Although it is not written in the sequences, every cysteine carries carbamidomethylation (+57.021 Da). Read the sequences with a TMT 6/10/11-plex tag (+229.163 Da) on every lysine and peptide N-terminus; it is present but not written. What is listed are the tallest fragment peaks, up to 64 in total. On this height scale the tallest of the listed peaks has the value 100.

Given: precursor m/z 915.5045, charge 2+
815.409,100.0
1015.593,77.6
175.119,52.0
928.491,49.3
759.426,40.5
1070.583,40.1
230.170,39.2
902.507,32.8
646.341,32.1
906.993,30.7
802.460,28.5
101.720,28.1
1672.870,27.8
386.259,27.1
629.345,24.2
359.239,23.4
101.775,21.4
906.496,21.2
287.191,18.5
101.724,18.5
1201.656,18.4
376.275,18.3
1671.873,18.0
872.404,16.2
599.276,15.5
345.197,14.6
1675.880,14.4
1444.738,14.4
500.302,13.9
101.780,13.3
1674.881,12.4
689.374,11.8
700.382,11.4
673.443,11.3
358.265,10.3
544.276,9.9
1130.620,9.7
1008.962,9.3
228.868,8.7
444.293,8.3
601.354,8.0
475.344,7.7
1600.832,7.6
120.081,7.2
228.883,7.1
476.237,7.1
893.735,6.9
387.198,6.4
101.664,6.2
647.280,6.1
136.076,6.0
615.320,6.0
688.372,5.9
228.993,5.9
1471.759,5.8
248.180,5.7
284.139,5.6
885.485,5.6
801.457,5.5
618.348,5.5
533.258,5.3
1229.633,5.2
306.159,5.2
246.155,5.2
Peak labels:
- y1 +R, 175.119
- y2 +A, 246.155
- y3 +L, 359.239
- y8, 902.507
- y9 +L, 1015.593
- y10 +D, 1130.620
- y11 +A, 1201.656
- y13 +NE, 1444.738
- b1 +G, 287.191
- b2 +V, 386.259
- b3 +N, 500.302
- b4 +E, 629.345
- b5 +A, 700.382
- b6 +D, 815.409
- b7 +L, 928.491
- b10 +PGF, 1229.633
- b12 +IE, 1471.759
- y8-NH3, 885.485
- a2, 358.265
- p-H2O++, 906.496
- p-NH3++, 906.993
- int. PGFIE, 544.276
- Imm-F, 120.081
- cleaved tag, 230.170
Peptide: GVNEADLPGFIELAR (prob. 99%)
Elemental formula: C79[13C]4H133N20[15N]O25
Precursor mass error: +3.2 ppm
Bond coverage: 11 of 14
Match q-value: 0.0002
Likely interfering peptide: DMGLIPGTEIEVIGR, charge 2, m/z 915.01; its peaks: y4 444.293, b2 476.237, b3 533.258, b4 646.341, b5 759.426, y10 1070.583

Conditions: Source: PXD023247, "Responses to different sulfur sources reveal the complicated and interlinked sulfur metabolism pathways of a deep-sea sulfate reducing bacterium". Sample: Oceanidesulfovibrio marinus. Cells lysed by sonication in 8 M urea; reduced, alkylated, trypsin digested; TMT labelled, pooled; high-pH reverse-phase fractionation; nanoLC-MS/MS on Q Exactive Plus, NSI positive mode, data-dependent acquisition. The sample: run type: fraction series; strain: CS1; material: cells. Enzyme used for proteolysis: trypsin. Spectra were recorded on Q Exactive Plus using HCD fragmentation.